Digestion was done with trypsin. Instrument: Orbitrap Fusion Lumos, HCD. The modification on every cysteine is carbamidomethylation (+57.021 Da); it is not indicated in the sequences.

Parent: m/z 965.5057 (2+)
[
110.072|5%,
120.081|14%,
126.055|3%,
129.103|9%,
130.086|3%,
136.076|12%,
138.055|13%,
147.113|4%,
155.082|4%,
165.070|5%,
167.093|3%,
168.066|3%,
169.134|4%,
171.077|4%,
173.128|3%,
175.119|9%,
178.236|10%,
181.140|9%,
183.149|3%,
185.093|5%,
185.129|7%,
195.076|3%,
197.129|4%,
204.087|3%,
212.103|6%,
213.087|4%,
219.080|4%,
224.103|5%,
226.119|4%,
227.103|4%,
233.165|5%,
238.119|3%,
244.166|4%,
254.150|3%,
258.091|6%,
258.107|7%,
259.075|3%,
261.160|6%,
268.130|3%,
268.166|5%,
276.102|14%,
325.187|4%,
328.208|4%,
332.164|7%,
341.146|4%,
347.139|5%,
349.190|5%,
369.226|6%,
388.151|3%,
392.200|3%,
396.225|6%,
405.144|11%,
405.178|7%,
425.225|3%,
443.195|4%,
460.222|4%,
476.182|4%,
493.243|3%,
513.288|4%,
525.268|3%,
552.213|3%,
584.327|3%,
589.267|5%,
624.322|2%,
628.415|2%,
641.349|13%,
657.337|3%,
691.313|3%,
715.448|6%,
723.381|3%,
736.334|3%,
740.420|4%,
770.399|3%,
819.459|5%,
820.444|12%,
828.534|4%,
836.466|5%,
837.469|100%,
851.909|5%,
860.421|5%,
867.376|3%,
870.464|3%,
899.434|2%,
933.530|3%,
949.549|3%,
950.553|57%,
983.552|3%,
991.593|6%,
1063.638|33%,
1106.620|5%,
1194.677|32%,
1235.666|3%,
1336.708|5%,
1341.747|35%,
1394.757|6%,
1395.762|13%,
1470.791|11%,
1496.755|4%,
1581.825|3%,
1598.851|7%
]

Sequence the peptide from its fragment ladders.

The precursor sits at m/z 965.5057 with charge 2+, so the neutral mass is 1928.997 Da.

y ladder, read from the C-terminal end, beginning with water plus a proton (19.018):
y1 181.140: +162.122 = R(+6.02)
y2 328.208: +147.068 = F
y4 513.288: +185.080 = a gap (could be A + N, or G + Q, in either order)
y5 584.327: +71.039 = A
y6 641.349: +57.022 = G
y7 740.420: +99.071 = V
y8 837.469: +97.049 = P
y9 950.553: +113.084 = L/I
y10 1063.638: +113.085 = L/I
y11 1194.677: +131.039 = M
y12 1341.747: +147.070 = F
y13 1470.791: +129.044 = E
y14 1598.851: +128.060 = Q
From the last y ion up to MH+: 331.15 = unidentified residues

The b series is read from the N-terminus and starts from a proton (1.007):
b2 185.129: +184.122 = a gap (could be A + L/I, in either order)
b3 332.164: +147.035 = M(+15.99)
b4 460.222: +128.058 = Q
b5 589.267: +129.045 = E
b6 736.334: +147.067 = F
b7 867.376: +131.042 = M

What the steps support is <184.122>M(ox)QEFMLLPVGA<185.080>FR(+6); they leave the rest open. L is written for L/I.

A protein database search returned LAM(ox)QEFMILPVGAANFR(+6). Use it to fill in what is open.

LA weighs 184.121, for the gap of 184.122.
AN weighs 185.080, for the gap of 185.080.
Calculated mass 1928.995 Da; observed 1928.997 Da.

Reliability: 0.99
Ions assigned:
m/z 181.14: y1
m/z 328.21: y2
m/z 513.29: y4
m/z 584.33: y5
m/z 641.35: y6
m/z 740.42: y7
m/z 837.47: y8
m/z 950.55: y9
m/z 1063.64: y10
m/z 1194.68: y11
m/z 1341.75: y12
m/z 1470.79: y13
m/z 1598.85: y14
m/z 185.13: b2
m/z 332.16: b3
m/z 460.22: b4
m/z 589.27: b5
m/z 736.33: b6
m/z 867.38: b7
m/z 425.23: y3-17
m/z 624.32: y6-17
m/z 820.44: y8-17
m/z 933.53: y9-17
m/z 1581.83: y14-17
m/z 268.17: b3-64
m/z 396.23: b4-64
m/z 443.20: b4-17
m/z 525.27: b5-64
m/z 169.13: int(PV-28)
m/z 197.13: int(PV)
m/z 219.08: int(AM(ox))
m/z 254.15: int(PVG)
m/z 258.11: int(QE)
m/z 276.10: int(M(ox)Q)
m/z 325.19: int(PVGA)
m/z 347.14: int(AM(ox)Q)
m/z 392.20: int(FMI)
m/z 405.14: int(M(ox)QE)
m/z 405.18: int(QEF)
m/z 476.18: int(AM(ox)QE)
m/z 552.21: int(M(ox)QEF)
m/z 120.08: imm. F